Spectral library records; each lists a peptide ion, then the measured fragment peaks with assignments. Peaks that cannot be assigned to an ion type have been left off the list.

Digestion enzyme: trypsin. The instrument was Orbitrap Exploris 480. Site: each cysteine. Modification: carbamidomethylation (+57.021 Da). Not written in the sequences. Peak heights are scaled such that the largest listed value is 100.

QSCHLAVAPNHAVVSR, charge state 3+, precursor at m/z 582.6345
101.071 9 [a1]
110.071 100 [imm. H]
133.043 9 [imm. C(cam)]
143.118 7 [int AV-CO]
171.113 9 [int AV]
175.119 17 [y1]
212.102 11 [int PN]
223.156 6 [int HL-CO]
245.124 8 [y2-NH3]
251.150 8 [int HL]
262.150 7 [y2]
298.097 9 [int CH]
304.634 8 [b5-H2O 2+]
334.695 37 [y6 2+]
340.152 19 [b6-H2O 2+]
349.159 7 [b6 2+]
358.120 6 [b3-H2O]
361.219 16 [y3]
389.690 9 [b7-H2O 2+]
391.718 6 [y7 2+]
431.731 26 [y8-NH3 2+]
440.244 43 [y8 2+]
460.288 51 [y4]
475.762 26 [y9 2+]
495.175 9 [b4-H2O]
496.161 19 [b4-NH3]
525.296 7 [y10 2+]
531.325 81 [y5]
560.813 10 [y11 2+]
576.635 14 [precursor-H2O 3+]
576.961 34 [precursor-NH3 3+]
608.265 6 [b5-H2O]
609.246 17 [b5-NH3]
626.266 7 [b5]
668.386 31 [y6]
679.295 13 [b6-H2O]
680.283 31 [b6-NH3]
697.306 13 [b6]
778.363 12 [b7-H2O]
779.351 23 [b7-NH3]
782.429 20 [y7]
796.382 12 [b7]
849.407 11 [b8-H2O]
850.395 24 [b8-NH3]
862.447 12 [y8-NH3]
867.412 13 [b8]
879.480 49 [y8]
950.517 19 [y9]
1049.589 9 [y10]
1060.510 8 [b10-H2O]
1061.483 13 [b10-NH3]
1120.625 10 [y11]
Conf.: 99%

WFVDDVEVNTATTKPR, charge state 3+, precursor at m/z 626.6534
102.055 17 [imm. E]
120.081 40 [imm. F]
159.091 100 [imm. W]
175.118 10 [y1]
187.108 14 [int VD-CO]
201.124 8 [int VE-CO]
214.118 6 [int VN]
215.102 14 [int VD]
219.148 16 [int FV-CO]
229.119 14 [int VE]
247.144 8 [int FV]
272.171 34 [y2]
306.159 77 [a2]
330.129 46 [int VDD]
334.154 33 [b2]
344.145 9 [int DVE]
400.267 11 [y3]
429.197 6 [int VDDV]
444.748 8 [y8 2+]
459.172 22 [int DDVE]
477.196 9 [int FVDD]
494.285 8 [y9 2+]
501.313 17 [y4]
558.802 13 [y10 2+]
602.360 42 [y5]
608.339 8 [y11 2+]
665.853 7 [y12 2+]
673.397 41 [y6]
723.364 16 [y13 2+]
772.896 14 [y14 2+]
774.446 40 [y7]
870.476 11 [y8-H2O]
871.463 18 [y8-NH3]
888.487 91 [y8]
970.532 8 [y9-NH3]
987.555 49 [y9]
1098.580 7 [y10-H2O]
1099.576 13 [y10-NH3]
1116.597 47 [y10]
1215.677 6 [y11]
1445.714 10 [y13]
Conf.: 99%